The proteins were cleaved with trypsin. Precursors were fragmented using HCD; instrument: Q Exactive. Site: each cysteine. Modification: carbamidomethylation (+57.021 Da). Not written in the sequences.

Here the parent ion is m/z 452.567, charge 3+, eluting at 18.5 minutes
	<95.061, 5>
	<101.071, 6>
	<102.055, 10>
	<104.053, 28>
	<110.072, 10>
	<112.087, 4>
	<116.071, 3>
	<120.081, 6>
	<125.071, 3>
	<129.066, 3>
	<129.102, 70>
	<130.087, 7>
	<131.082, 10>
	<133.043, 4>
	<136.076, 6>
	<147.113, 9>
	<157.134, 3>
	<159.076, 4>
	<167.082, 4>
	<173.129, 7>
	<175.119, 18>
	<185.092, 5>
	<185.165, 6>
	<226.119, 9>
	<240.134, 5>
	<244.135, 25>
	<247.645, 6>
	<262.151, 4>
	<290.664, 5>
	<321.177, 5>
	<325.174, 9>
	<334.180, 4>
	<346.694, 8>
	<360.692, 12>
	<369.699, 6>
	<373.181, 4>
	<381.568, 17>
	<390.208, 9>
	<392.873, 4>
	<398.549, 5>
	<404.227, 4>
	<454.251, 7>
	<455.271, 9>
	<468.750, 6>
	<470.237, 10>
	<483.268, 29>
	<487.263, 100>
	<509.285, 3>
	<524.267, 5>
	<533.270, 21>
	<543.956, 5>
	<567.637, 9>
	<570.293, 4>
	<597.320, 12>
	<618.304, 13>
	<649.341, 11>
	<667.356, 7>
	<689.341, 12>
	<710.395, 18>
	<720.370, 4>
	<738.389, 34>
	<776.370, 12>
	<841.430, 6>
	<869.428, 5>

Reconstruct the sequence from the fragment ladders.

The neutral mass is 1354.679 Da for the 3+ precursor at m/z 452.567.

y series | from C-terminus | start H2O + H+ (19.018):
y1 175.119: +156.101 = R
y2 262.151: +87.032 = S
y3 390.208: +128.057 = Q
y4 487.263: +97.055 = P
y5 618.304: +131.041 = M
y6 689.341: +71.037 = A
y7 776.370: +87.029 = S
Last y ion to MH+: 579.32 = an open gap

For the b series, read from the N-terminus and start from a proton (1.007):
b 483.268: +482.261 = an open gap
b 667.356: +184.088 = a mass that would fit P + S
b 738.389: +71.033 = A
b 869.428: +131.039 = M

From b 483.268, y 776.370 and the neutral mass: 97.06 = P

Result: [gap 482.261]PSAMPQSR, incomplete where a mass is shown.

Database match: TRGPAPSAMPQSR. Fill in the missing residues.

Gap 482.261 -> TRGPA (482.260)
Whole peptide: calculated 1354.678 Da, measured 1354.679.

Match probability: 0.99
Ion assignments: 101.071 imm Q | 104.053 imm M | 112.087 imm R-NH3 | 131.082 int SA-CO | 159.076 int SA | 167.082 int PS-H2O | 175.119 y(1) | 185.092 int PS | 226.119 int PQ | 244.135 y(4)++ | 262.151 y(2) | 290.664 b(6)++ | 325.174 b(7)-H2O++ | 334.180 b(7)++ | 360.692 b(8)-H2O++ | 369.699 b(8)++ | 373.181 y(3)-NH3 | 390.208 y(3) | 455.271 a(5) | 470.237 y(4)-NH3 | 483.268 b(5) | 487.263 y(4) | 618.304 y(5) | 649.341 b(7)-H2O | 667.356 b(7) | 689.341 y(6) | 710.395 a(8) | 738.389 b(8) | 776.370 y(7) | 841.430 a(9) | 869.428 b(9)